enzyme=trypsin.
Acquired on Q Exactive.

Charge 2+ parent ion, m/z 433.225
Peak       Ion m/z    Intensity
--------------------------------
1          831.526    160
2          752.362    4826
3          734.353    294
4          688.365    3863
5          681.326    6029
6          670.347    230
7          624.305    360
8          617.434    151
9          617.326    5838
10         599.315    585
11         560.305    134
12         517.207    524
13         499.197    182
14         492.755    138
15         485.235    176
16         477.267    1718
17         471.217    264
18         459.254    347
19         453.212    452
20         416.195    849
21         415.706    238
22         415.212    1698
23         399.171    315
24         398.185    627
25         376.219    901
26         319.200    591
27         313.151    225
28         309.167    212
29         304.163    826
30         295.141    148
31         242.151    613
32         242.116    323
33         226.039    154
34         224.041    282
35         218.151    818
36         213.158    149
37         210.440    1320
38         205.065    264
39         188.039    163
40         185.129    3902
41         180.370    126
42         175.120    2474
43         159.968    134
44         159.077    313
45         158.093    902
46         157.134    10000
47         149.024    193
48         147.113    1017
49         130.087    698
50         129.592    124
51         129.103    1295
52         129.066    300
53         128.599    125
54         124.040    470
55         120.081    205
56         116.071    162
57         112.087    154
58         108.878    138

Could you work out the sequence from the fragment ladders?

The precursor ion (m/z 433.225, charge 2+) has a neutral mass of 864.435 Da.

Take water plus a proton (19.018) as the start and read the y series from the C-terminus:
y1 147.113: +128.095 = K
y2 218.151: +71.038 = A
y3 319.200: +101.049 = T
y4 376.219: +57.019 = G
y5 477.267: +101.048 = T
y6 624.305: +147.038 = M(+15.99)
y7 681.326: +57.021 = G
y8 752.362: +71.036 = A
Intact peptide (MH+) less the final y ion: 113.08 = L/I

b ions: N-terminus first, starting mass one proton (1.007):
b2 185.129: +184.122 = a mass that would fit A + L/I
b3 242.151: +57.022 = G

Peptide match LAGM[Oxidation]TGTAK; calc. mass 864.438 Da. The masses do not tell L from I, so that choice is not read from the ladders.

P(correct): 99%
What each peak is:
a2	157.134
y7	681.326
y7-CH4SO	617.326
y8	752.362
b2	185.129
y8-CH4SO	688.365
y5	477.267
y1-H2O	129.103
y1	147.113
y4	376.219
y2	218.151
y1-NH3	130.087
b3	242.151
y3	319.200
y6	624.305
y5-H2O	459.254
int(TG)	159.077
int(AG)	129.066
y8-H2O	734.353
int(GM[Oxidation])	205.065
y6-CH4SO	560.305